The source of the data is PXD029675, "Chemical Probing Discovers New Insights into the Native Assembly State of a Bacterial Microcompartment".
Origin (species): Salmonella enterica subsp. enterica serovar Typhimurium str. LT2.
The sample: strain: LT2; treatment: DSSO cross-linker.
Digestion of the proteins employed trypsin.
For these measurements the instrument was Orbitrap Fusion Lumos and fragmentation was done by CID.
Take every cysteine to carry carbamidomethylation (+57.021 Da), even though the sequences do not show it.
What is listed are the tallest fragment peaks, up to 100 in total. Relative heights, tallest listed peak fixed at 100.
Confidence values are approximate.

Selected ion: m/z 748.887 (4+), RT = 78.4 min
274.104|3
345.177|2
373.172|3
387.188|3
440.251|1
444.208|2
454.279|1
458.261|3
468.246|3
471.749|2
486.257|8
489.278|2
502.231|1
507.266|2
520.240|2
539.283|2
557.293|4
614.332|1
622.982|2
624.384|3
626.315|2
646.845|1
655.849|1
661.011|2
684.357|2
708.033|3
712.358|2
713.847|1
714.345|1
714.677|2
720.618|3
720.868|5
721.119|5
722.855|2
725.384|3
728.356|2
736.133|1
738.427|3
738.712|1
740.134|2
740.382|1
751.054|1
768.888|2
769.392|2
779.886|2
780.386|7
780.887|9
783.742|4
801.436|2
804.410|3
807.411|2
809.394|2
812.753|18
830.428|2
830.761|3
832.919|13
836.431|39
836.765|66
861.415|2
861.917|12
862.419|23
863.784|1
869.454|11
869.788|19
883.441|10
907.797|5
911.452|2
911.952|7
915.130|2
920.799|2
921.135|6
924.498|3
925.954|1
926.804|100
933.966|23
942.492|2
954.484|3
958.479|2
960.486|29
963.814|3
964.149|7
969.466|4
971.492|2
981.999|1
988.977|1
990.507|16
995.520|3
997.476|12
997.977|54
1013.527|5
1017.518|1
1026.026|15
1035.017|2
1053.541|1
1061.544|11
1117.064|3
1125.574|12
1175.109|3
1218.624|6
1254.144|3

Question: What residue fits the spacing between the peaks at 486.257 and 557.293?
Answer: The residue mass of alanine (A) is 71.037, which matches the gap of 71.036.

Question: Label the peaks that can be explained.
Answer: y27+++ (926.804), y24+++ 13C (836.765), y24+++ (836.431), y28+++ (960.486), y17++ (933.966), y25+++ 13C (869.788), y23+++ (812.753), y18++ (990.507), y19++ (1026.026), y15++ (832.919), y21++ (1125.574), y20++ (1061.544), y25+++ (869.454), y16++ (883.441), b5 (486.257), y23++ (1218.624), y26+++ (907.797), y28++++ 13C (720.868), y28++++ 13C2 (721.119), b11 (1013.527), y22+++ (783.742), b6 (557.293), y6 (624.384), y22++ (1175.109), b4 (387.188), int. TGDV (373.172), y24++ (1254.144), int. TGD (274.104), y28++++ (720.618), b8-H2O (725.384), y8 (924.498), b5-H2O (468.246), y20+++ (708.033), y7 (738.427), a5 (458.261), b11-H2O (995.520), y21-NH3++ (1117.064), y14++ (804.410), y19+++ (684.357), b7-H2O (626.315), b21++ (1035.017), b10 (942.492), y17+++ (622.982), y13++ 13C (769.392), b6-H2O (539.283), y13++ (768.888), y18-NH3++ (981.999), y19-NH3++ (1017.518), y4 (454.279)

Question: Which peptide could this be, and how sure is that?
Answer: ITGDVASVQAAITTGAHFAEQWNGLVAHK, 0.99